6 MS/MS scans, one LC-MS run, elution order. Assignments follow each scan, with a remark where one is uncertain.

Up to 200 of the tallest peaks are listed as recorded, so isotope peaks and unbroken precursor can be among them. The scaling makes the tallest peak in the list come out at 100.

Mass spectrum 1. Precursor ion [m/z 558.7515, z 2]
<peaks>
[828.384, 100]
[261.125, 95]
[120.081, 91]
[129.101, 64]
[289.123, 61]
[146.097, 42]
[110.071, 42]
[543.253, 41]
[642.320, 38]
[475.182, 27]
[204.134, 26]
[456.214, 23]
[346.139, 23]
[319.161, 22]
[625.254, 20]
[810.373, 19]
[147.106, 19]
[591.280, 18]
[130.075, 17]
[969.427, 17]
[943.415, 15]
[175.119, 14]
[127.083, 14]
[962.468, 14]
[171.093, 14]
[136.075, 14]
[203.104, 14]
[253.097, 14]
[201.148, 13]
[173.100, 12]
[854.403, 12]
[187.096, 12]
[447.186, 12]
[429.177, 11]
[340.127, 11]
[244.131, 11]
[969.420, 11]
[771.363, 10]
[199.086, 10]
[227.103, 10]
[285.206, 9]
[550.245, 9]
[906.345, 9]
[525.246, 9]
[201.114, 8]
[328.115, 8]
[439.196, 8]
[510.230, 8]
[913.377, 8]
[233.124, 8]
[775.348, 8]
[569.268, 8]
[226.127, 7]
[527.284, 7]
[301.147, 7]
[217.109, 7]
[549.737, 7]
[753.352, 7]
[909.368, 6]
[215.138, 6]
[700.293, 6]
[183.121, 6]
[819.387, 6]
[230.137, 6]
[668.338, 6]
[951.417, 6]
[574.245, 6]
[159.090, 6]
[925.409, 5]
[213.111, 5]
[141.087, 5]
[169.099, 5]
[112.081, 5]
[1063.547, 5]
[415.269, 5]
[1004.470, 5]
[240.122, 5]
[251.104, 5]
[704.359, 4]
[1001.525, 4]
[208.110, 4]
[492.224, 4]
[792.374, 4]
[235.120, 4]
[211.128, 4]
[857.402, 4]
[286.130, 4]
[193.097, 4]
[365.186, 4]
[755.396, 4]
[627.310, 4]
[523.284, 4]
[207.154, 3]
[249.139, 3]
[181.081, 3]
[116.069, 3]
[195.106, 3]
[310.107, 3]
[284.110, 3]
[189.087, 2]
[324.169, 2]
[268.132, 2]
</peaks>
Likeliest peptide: [+26.0157]-FDGEVSHDGK (prob. 0.85)
Mods: an acetaldehyde adduct on the N-terminus
Marked peaks:
- 204.134: y2
- 319.161: y3
- 543.253: y5
- 642.320: y6
- 771.363: y7
- 828.384: y8
- 943.415: y9
- 346.139: b3
- 475.182: b4
- 574.245: b5
- 913.377: b8
- 129.101: y1-H2O
- 301.147: y3-H2O
- 439.196: y4-NH3
- 525.246: y5-H2O
- 753.352: y7-H2O
- 810.373: y8-H2O
- 925.409: y9-H2O
- 146.097: a1
- 261.125: a2
- 447.186: a4
- 324.169: int VSH
- 340.127: int SHD
- 110.071: imm(H)
- 120.081: imm(F)

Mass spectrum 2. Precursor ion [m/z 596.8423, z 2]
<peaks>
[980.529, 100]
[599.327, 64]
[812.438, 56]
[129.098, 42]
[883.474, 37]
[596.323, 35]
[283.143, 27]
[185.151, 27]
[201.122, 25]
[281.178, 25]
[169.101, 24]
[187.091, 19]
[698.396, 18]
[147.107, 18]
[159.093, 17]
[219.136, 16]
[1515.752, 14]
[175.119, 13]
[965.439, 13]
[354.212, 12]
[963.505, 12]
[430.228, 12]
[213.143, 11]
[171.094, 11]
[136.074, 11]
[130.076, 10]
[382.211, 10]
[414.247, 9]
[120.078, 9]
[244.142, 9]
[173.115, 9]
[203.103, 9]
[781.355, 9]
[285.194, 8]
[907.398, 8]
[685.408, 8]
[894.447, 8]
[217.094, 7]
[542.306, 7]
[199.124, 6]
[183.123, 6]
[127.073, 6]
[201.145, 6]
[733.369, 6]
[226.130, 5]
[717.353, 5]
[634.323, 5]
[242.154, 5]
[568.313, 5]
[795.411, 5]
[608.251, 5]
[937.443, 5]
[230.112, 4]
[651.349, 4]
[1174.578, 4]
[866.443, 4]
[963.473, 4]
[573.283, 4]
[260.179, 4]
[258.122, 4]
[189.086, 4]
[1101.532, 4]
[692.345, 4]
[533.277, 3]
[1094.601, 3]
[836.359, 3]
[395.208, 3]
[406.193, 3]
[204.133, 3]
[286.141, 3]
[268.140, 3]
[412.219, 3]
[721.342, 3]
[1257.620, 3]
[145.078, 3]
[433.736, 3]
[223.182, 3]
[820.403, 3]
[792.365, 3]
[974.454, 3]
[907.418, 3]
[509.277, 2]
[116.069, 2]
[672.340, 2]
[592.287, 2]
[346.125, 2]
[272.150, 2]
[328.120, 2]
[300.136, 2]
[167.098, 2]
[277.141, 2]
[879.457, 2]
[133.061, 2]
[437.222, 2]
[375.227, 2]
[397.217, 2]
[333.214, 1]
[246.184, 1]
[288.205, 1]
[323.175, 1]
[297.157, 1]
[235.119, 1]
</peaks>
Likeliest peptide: VLPANVGQAPAR (prob. 0.99)
Mods: none
Marked peaks:
- 175.119: y1
- 414.247: y4
- 542.306: y5
- 599.327: y6
- 698.396: y7
- 812.438: y8
- 883.474: y9
- 980.529: y10
- 397.217: y4-NH3
- 795.411: y8-NH3
- 866.443: y9-NH3
- 963.505: y10-NH3
- 283.143: int PAN
- 297.157: int QAP
- 382.211: int PANV

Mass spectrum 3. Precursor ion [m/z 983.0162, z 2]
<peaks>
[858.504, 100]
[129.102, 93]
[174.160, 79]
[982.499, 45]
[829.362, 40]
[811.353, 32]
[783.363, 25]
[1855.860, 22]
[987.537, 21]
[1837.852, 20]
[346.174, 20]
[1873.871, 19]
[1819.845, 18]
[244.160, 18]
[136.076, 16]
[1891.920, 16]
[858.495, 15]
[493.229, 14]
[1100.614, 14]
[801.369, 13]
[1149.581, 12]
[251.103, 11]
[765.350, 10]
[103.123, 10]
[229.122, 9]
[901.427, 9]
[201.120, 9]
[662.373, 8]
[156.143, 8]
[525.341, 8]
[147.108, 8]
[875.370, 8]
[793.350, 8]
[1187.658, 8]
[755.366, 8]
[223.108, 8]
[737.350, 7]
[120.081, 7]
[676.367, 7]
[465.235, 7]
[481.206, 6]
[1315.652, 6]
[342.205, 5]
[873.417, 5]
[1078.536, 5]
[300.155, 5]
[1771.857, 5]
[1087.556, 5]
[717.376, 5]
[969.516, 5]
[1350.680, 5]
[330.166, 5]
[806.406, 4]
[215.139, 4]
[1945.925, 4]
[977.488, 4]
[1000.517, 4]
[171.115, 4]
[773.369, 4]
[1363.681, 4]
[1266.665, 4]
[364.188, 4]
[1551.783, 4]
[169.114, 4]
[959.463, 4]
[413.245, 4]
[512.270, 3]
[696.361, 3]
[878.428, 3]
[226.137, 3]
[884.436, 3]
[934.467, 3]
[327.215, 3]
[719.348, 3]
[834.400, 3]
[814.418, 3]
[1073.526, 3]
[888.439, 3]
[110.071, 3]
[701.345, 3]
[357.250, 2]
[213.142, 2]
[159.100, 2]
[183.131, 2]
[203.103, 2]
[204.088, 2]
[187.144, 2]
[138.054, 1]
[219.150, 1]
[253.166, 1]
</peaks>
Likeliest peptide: IDIASTNVATDSSYPAIPK as its M+2 isotope (prob. 0.50) / IDIASTN[+0.9840]VATDSSYPAIPK as its M+1 isotope (prob. 0.10)
Either deamidation, or the instrument picked a heavier isotope.
Marked peaks (first sequence):
- 357.250: y3
- 525.341: y5
- 977.488: y9
- 1078.536: y10
- 1149.581: y11
- 229.122: b2
- 342.205: b3
- 413.245: b4
- 814.418: b8
- 129.102: y1-H2O
- 201.120: a2
- 136.076: imm(Y)

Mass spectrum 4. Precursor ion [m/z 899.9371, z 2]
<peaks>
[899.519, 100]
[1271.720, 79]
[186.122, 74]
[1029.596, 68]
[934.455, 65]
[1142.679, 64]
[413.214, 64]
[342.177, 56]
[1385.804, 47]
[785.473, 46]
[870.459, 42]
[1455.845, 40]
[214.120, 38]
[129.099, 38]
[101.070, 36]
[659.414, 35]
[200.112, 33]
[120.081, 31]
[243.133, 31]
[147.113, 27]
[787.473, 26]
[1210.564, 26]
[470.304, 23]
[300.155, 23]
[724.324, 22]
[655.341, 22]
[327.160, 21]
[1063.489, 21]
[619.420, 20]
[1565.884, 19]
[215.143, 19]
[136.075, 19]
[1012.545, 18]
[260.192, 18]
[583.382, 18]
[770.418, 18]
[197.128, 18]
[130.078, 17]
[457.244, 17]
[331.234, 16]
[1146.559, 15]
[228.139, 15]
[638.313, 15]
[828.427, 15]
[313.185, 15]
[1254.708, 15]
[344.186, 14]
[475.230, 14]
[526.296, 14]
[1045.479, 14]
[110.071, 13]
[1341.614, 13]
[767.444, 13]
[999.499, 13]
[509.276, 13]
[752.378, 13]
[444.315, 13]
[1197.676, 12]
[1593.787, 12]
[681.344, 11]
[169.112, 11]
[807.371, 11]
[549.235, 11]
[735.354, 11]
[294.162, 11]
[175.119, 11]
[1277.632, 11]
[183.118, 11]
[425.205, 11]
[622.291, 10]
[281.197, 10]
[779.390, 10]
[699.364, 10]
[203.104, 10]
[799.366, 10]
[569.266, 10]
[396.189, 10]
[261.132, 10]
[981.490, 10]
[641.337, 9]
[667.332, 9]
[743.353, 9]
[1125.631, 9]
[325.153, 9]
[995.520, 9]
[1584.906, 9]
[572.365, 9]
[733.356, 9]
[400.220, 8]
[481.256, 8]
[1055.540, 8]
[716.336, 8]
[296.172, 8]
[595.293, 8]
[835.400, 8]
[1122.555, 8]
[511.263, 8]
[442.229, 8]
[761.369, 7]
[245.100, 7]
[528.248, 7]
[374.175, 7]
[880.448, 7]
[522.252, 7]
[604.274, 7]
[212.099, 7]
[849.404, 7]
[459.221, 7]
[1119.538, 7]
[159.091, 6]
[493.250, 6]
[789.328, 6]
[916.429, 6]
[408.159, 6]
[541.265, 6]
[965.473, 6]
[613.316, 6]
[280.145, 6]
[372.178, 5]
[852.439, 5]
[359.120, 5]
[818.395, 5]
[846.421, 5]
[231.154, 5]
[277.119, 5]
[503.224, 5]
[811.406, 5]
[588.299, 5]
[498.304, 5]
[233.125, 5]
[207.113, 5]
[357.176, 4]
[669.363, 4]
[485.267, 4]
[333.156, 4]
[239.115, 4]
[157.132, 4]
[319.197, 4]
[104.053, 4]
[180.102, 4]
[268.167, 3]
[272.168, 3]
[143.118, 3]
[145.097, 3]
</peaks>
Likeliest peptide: LTLEMFEPISDDIM[+15.9949]K as its M+1 isotope (prob. 0.90)
Mods: oxidation on M14
Marked peaks:
- 147.113: y1
- 522.252: y4
- 724.324: y6
- 934.455: y8
- 1063.489: y9
- 1210.564: y10
- 1341.614: y11
- 215.143: b2
- 588.299: b5
- 277.119: y2-NH3
- 870.459: y8-CH4SO
- 916.429: y8-H2O
- 459.221: y8-NH3++
- 999.499: y9-CH4SO
- 1045.479: y9-H2O
- 197.128: b2-H2O
- 846.421: b7-H2O
- 104.053: imm(M)
- 120.081: imm(F)

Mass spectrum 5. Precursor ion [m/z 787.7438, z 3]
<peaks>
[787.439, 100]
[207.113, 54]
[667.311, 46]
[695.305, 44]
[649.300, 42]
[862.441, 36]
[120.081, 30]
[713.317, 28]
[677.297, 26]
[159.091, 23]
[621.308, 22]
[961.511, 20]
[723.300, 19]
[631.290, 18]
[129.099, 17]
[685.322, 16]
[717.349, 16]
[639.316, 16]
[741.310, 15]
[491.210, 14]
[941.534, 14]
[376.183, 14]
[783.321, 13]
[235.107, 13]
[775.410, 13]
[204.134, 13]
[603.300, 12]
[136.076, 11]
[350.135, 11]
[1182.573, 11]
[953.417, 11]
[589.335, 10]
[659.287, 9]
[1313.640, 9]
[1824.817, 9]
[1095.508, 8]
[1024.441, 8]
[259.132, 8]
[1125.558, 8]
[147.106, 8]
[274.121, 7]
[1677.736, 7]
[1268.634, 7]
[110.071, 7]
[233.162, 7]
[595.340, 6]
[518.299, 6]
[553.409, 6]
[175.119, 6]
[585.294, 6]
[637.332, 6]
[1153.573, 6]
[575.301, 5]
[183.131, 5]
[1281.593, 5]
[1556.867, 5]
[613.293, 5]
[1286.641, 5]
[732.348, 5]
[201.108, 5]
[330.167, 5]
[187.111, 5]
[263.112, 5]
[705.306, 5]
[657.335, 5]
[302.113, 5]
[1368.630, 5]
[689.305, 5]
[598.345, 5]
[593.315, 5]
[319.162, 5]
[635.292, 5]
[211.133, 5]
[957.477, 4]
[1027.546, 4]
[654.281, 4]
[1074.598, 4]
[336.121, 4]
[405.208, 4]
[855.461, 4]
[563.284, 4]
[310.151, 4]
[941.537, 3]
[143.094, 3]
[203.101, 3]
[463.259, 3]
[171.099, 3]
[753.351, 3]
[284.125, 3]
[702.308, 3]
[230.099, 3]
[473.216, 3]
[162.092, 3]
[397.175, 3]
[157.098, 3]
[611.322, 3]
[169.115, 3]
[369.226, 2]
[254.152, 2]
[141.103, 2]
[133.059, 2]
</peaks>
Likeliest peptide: KNELLQEATDGSLVSWALTER as its M+1 isotope (prob. 0.99)
Mods: none
Marked peaks:
- 175.119: y1
- 405.208: y3
- 518.299: y4
- 589.335: y5
- 775.410: y6
- 862.441: y7
- 961.511: y8
- 1074.598: y9
- 855.461: b7
- 1027.546: b9
- 1286.641: b12
- 1125.558: b10-NH3
- 563.284: b10-NH3++
- 1182.573: b11-NH3
- 1268.634: b12-H2O
- 635.292: b12-NH3++
- 159.091: imm(W)

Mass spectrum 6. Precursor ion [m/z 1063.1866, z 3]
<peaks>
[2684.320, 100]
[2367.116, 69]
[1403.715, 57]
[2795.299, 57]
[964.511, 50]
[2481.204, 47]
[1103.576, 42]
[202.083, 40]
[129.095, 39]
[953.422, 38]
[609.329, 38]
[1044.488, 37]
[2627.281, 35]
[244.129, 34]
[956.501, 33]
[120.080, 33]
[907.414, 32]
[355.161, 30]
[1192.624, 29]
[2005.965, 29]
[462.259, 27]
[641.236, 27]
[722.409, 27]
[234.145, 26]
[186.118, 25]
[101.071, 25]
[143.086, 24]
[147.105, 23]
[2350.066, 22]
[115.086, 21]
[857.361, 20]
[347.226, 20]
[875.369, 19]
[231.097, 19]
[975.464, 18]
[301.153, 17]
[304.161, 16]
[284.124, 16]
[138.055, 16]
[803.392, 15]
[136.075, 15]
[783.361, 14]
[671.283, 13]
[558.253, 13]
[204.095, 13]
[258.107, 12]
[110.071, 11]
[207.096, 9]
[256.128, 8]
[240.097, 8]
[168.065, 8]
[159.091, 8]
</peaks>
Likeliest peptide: AATEQGFLFVDGHDFTQQEVNQLFDLSK as its M+3 isotope (prob. 0.85)
Mods: none
Marked peaks:
- 234.145: y2
- 347.226: y3
- 462.259: y4
- 609.329: y5
- 722.409: y6
- 964.511: y8
- 1192.624: y10
- 2005.965: y17
- 2367.116: y20
- 2627.281: y22
- 2684.320: y23
- 244.129: b3
- 558.253: b6
- 355.161: b4-H2O
- 115.086: a2
- 231.097: int TE
- 240.097: int EQ-H2O
- 258.107: int EQ
- 101.071: imm(Q)
- 110.071: imm(H)
- 120.080: imm(F)

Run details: Protease: trypsin.